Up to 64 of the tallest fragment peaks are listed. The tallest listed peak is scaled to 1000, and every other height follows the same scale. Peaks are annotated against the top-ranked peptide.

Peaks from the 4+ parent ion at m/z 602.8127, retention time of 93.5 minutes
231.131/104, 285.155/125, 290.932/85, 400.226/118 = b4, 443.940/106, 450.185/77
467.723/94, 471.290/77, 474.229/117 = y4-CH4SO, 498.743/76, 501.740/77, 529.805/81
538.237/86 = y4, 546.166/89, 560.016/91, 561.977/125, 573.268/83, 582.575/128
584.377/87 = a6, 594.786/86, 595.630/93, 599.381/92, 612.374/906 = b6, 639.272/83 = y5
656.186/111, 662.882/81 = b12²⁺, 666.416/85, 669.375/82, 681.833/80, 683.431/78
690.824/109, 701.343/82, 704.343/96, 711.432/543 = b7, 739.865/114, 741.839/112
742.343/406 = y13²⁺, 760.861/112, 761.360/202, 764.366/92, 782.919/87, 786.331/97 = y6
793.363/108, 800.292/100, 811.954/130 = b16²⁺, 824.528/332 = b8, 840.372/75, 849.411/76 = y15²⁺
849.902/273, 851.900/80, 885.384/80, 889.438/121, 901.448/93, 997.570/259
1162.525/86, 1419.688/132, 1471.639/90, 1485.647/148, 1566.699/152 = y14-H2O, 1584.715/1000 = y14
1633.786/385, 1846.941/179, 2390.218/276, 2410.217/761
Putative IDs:
1. KGDVVIVLTGWRPGSGFTN(deam)TM(ox)R, 0.85
2. another sequence or form, 0.15
Calculated mass: 2407.2318 Da; Explained intensity: 40%; Bonds covered: 9 of 21; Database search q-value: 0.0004; Protein: Pyruvate kinase PKM (PKM, P14618); Position in protein: 505-526; Order taken from the database: K1-V4, V5-I6, G10-R12, P13-G16, N19-R22

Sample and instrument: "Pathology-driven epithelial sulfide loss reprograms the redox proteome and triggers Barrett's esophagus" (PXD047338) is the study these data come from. The sample was obtained from Homo sapiens. Enzymatic digestion was performed using trypsin. The spectra were recorded on timsTOF Pro 2.